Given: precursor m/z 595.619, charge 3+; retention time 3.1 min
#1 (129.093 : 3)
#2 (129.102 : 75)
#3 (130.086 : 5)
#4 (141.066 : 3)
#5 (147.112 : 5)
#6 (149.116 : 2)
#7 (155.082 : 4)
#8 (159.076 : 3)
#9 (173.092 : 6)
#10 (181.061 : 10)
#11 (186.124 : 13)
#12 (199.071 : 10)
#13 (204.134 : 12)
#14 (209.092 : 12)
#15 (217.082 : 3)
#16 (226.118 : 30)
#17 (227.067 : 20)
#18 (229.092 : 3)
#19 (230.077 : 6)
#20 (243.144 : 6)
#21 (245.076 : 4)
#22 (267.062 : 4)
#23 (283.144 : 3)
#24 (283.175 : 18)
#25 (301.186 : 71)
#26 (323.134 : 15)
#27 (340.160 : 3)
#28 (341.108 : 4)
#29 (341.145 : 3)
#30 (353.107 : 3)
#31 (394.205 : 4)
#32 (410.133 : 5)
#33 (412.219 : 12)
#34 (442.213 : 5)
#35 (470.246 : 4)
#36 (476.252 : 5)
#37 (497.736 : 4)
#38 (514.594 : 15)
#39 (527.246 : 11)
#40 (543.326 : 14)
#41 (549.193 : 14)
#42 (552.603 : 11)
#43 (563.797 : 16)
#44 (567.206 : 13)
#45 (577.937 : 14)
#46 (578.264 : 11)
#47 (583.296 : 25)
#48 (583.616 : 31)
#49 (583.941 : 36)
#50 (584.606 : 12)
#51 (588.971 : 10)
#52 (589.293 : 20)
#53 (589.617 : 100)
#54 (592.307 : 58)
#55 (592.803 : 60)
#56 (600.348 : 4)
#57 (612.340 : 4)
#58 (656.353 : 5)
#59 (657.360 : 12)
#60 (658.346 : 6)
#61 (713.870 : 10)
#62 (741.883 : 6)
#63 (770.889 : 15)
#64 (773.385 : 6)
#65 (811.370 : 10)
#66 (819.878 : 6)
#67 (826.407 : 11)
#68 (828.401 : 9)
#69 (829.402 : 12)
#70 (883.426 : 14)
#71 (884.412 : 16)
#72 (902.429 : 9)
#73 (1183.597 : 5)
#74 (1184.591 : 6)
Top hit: EDNNKPGKEDDNKPGK - low, 50%; else EDNNKPGKEDDKNPGK - very low, 35%; else none of these - very low, 15%
What each peak is, taking the likeliest candidate:
y_1-H2O: 129.102
y_1-NH3: 130.086
y_1: 147.112
internal PG: 155.082
y_2-H2O: 186.124
y_2: 204.134
a_2: 217.082
b_2-H2O: 227.067
internal NN: 229.092
internal DN: 230.077
internal NK: 243.144
b_2: 245.076
y_3-H2O: 283.175
y_3: 301.186
b_3-H2O: 341.108
b_6-NH3(2+): 341.145
internal PGKE: 412.219
b_8(2+): 442.213
b_9-H2O(2+): 497.736
internal PGKED: 527.246
y_5: 543.326
y_15(3+): 552.603
precursor-H2O(3+): 589.617
y_11(2+): 592.803
y_6: 658.346
y_13(2+): 713.870
y_14(2+): 770.889
y_7: 773.385
b_15-NH3(2+): 811.370
b_15(2+): 819.878
y_15(2+): 828.401
b_8: 883.426
y_8-H2O: 884.412
y_8: 902.429
y_11: 1184.591

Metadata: Sample conditions: organism: Rattus norvegicus; strain: PC12; material: cells; treatment: none (naive); extract: immunoprecipitate, on-bead tryptic digest; mixed pair: Upf1 IP (heavy 18O) and IgG control IP (light 16O). The protease here was trypsin. The measurements used Q Exactive as the mass spectrometer and HCD for fragmentation.